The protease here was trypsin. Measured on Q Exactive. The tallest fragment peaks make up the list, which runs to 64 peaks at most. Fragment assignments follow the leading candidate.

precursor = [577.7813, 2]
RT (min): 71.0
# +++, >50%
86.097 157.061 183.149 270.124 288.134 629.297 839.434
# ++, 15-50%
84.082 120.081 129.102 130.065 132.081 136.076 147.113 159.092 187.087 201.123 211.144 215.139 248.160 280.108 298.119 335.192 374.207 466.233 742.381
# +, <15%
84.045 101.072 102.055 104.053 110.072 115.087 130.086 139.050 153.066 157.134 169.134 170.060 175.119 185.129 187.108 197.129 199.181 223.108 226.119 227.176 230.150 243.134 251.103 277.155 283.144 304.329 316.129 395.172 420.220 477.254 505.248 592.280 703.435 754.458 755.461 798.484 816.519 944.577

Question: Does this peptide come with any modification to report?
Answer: None to report.

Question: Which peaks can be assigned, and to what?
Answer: y1 147.11; y2 248.16; y3 335.19; y4 466.23; y5 629.30; y6 742.38; y7 839.43; y7++ 420.22; b2 316.13; y1-H2O 129.10; y1-NH3 130.09; y2-H2O 230.15; b2-H2O 298.12; b3-H2O 395.17; a1 102.06; a2 288.13; internal PL-CO 183.15; internal PL 211.14; internal LY 277.16; internal PLY 374.21; internal PLYM 505.25; internal PLYMS 592.28; imm E-H2O 84.05; imm K-NH3 84.08; imm L/I 86.10; imm M 104.05; imm Y 136.08; imm W 159.09

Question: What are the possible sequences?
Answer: EWPLYMSTK (0.99)

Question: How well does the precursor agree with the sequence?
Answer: The error is +0.2 ppm, given a calculated m/z of 577.7812.

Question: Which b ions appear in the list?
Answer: b2.

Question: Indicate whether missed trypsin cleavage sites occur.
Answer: No.